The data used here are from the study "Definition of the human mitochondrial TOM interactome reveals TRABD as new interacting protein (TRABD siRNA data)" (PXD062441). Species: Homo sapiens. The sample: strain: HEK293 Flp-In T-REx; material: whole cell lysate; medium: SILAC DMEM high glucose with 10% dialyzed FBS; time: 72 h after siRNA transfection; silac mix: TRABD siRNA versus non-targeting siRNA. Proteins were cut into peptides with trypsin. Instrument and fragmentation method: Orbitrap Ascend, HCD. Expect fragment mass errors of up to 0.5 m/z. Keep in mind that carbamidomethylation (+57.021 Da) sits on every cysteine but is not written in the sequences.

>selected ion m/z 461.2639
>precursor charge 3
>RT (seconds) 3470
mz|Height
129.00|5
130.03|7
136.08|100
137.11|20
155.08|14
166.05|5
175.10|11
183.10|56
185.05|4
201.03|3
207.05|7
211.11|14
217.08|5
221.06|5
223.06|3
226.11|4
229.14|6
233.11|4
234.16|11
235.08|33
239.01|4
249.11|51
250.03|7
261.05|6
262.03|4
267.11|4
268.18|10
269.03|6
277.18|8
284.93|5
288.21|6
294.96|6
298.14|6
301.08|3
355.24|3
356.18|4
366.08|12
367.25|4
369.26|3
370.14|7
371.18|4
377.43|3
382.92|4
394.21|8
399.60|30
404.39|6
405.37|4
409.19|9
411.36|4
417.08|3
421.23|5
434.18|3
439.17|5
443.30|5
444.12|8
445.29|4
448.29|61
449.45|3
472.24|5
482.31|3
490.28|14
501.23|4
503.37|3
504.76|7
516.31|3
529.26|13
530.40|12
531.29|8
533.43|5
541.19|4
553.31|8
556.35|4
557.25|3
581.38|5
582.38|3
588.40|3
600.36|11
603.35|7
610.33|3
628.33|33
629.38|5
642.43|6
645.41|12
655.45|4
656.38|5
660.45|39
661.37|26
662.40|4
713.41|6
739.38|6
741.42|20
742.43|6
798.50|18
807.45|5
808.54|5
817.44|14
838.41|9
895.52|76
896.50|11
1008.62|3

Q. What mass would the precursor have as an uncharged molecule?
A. 1380.770 Da, found by subtracting 1.00728 from the m/z and multiplying the difference by 3.

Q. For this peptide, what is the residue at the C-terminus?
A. K (lysine).

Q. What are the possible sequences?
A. IYPLPHMYVIK(+8) (confidence 99%)

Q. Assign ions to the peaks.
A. imm(Y) (136.08), y7 (895.52), y7++ (448.29), a2 (249.11), y6++ (399.60), y6 (798.50), y1 (155.08), y4 (530.40), y7 iso1 (896.50), y2 (268.18), b2 (277.18), y9++ (553.31), b3-H2O (356.18), y8 (1008.62)

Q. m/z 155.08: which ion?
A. m/z 155.08 represents y1, namely the last residue (K), charge 1+.